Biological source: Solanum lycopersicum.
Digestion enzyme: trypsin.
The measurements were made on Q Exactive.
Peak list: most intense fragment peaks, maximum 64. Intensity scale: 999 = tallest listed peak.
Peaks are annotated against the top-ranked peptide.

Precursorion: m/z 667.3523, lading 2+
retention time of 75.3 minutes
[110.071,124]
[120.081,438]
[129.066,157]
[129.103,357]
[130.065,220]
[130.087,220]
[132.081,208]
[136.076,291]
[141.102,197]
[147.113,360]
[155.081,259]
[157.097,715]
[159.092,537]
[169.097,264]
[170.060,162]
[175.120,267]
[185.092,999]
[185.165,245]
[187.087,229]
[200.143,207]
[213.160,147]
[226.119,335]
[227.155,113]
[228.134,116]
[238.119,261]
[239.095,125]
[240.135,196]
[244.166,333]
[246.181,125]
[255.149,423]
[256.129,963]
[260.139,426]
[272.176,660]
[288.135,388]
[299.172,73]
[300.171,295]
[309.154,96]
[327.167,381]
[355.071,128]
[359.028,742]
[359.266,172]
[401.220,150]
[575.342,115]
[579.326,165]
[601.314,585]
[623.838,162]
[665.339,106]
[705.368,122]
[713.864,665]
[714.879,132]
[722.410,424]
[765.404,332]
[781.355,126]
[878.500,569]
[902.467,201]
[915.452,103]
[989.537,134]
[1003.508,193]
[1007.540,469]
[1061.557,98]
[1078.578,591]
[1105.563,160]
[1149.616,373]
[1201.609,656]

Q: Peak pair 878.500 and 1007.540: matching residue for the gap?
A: Gap: 129.040 | Match: glutamate (E) | Residue mass: 129.043

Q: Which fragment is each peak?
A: 147.113 (y1), 246.181 (y2), 359.266 (y3), 575.342 (y5), 722.410 (y6), 878.500 (y8), 1007.540 (y9), 1078.578 (y10), 1149.616 (y11), 623.838 (y12²⁺), 185.092 (b2), 256.129 (b3), 327.167 (b4), 129.103 (y1-H2O), 130.087 (y1-NH3), 989.537 (y9-H2O), 1061.557 (y10-NH3), 238.119 (b3-H2O), 309.154 (b4-H2O), 157.097 (a2), 228.134 (a3), 299.172 (a4), 240.135 (internal PAA), 120.081 (immonium F)

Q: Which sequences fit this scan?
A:
  SPAAEGVFTDLVK | confident, 99%

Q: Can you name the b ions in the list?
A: b2, b3 and b4.

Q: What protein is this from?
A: acid phosphatase (A0A3Q7IZZ0), residues 85 to 97.